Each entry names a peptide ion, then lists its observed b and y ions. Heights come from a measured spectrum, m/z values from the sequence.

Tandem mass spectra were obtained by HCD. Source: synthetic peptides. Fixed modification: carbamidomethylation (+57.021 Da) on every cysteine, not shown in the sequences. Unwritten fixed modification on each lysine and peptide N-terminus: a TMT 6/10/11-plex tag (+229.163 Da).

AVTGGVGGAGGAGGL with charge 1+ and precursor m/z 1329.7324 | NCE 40
mz 132.102 intensity 2 y1
mz 189.123 intensity 2 y2
mz 246.145 intensity 3 y3
mz 301.207 intensity 100 b1
mz 317.182 intensity 1 y4
mz 400.276 intensity 51 b2
mz 501.323 intensity 22 b3
mz 558.345 intensity 27 b4
mz 615.366 intensity 50 b5
mz 714.435 intensity 10 b6
mz 771.456 intensity 11 b7
mz 828.478 intensity 10 b8
mz 899.515 intensity 3 b9
mz 956.536 intensity 3 b10
mz 1013.558 intensity 3 b11

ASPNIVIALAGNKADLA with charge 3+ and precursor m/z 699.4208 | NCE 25
mz 203.139 intensity 7 y2
mz 494.785 intensity 7 y8^2
mz 599.335 intensity 12 b4
mz 712.419 intensity 22 b5
mz 746.461 intensity 5 y5
mz 811.488 intensity 44 b6
mz 854.530 intensity 24 b13^2
mz 855.012 intensity 24 y15^2
mz 860.504 intensity 15 y6
mz 890.048 intensity 7 b14^2
mz 917.525 intensity 100 y7
mz 924.572 intensity 12 b7
mz 947.562 intensity 12 b15^2
mz 988.562 intensity 37 y8
mz 995.609 intensity 17 b8
mz 1101.646 intensity 7 y9
mz 1172.684 intensity 7 y10

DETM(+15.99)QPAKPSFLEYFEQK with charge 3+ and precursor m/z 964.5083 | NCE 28
mz 345.197 intensity 2 b1
mz 376.276 intensity 2 y1
mz 474.240 intensity 1 b2
mz 504.334 intensity 2 y2
mz 633.377 intensity 1 y3
mz 688.368 intensity 10 b8^2
mz 780.445 intensity 2 y4
mz 850.381 intensity 2 b5
mz 853.945 intensity 1 b11^2
mz 910.487 intensity 2 b12^2
mz 937.527 intensity 4 y11^2
mz 943.509 intensity 100 y5
mz 975.008 intensity 2 b13^2
mz 1021.572 intensity 4 y13^2
mz 1056.540 intensity 1 b14^2
mz 1185.635 intensity 1 y7
mz 1194.595 intensity 1 b16^2
mz 1516.788 intensity 3 y10